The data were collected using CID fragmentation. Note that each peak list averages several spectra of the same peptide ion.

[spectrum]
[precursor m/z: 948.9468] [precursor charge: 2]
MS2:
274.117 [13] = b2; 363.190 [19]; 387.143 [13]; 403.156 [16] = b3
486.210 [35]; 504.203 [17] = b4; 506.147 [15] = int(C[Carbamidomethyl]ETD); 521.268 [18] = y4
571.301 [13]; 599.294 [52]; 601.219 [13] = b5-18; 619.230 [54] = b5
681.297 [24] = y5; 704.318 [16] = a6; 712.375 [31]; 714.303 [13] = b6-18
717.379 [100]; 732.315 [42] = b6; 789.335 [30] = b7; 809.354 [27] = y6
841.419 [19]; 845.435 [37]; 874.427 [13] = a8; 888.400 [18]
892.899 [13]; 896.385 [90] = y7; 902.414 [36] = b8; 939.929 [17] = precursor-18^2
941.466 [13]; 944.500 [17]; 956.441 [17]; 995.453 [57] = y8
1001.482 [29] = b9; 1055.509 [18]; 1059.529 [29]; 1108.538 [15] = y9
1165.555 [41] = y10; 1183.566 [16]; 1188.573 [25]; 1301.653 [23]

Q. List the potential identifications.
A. IC[Carbamidomethyl]ETDLGLVSQC[Carbamidomethyl]C[Carbamidomethyl]LTK [99%]

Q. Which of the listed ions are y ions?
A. y4, y5, y6, y7, y8, y9 and y10.

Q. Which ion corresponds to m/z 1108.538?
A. m/z 1108.538: y9, the last 9 residues (LVSQCCLTK), charge 1+.

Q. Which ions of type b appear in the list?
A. b2, b3, b4, b5, b6, b7, b8 and b9.